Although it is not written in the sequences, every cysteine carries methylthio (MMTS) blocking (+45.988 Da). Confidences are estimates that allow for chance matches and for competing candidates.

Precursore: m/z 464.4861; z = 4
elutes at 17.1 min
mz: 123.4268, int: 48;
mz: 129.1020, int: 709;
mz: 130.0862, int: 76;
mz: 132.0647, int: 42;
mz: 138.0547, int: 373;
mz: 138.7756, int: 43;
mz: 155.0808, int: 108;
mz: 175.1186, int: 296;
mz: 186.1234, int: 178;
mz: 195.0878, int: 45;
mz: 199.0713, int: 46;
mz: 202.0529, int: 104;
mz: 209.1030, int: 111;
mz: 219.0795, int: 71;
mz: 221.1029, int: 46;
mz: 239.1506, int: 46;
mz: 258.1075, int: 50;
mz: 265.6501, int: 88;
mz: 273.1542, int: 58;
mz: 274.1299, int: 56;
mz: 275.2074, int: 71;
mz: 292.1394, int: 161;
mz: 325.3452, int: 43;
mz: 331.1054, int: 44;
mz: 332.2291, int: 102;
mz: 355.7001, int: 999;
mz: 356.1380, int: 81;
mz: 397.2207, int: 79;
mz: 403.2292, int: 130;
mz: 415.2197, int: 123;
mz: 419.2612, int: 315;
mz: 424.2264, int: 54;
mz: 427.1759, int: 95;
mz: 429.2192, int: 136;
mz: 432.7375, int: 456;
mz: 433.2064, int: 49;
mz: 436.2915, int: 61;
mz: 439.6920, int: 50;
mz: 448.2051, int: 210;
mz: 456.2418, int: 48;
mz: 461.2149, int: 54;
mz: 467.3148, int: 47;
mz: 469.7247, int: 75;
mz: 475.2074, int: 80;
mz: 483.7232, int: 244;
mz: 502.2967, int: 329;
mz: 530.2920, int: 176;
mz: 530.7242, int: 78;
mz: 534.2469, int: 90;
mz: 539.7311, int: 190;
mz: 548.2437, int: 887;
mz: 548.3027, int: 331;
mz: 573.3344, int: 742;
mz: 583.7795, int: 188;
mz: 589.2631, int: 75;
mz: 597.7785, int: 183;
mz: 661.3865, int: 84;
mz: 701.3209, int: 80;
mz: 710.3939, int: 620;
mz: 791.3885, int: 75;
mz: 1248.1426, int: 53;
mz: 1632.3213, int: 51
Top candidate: KQNSENHGAEVLESGKK, 99%
PTMs: none | Formula: C76H127N25O29 | Monoisotopic mass: 1853.9232 Da | Mass error: -4.2 ppm | Share of listed intensity explained: 39% | Bond coverage: 9 of 16 | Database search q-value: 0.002 | Measured neutral mass: 1853.915 Da | Residues the ladder does not order: K1-N6, H7-G8
Explained peaks: 275.2074 is y2+; 332.2291 is y3+; 419.2612 is y4+; 548.3027 is y5+; 661.3865 is y6+; 701.3209 is b6+; 448.2051 is b8++; 483.7232 is b9++; 548.2437 is b10++; 597.7785 is b11++; 129.1020 is y1-H2O+; 130.0862 is y1-NH3+; 530.2920 is y5-H2O+; 265.6501 is y5-H2O++; 239.1506 is b2-H2O+; 439.6920 is b8-NH3++; 475.2074 is b9-NH3++; 539.7311 is b10-NH3++; 589.2631 is b11-NH3++; 258.1075 is int. GAE; 273.1542 is int. SGK

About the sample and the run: The material is from Marchantia polymorpha. Protein cleavage by trypsin. Fragmentation by HCD; spectra measured on Orbitrap Exploris 480.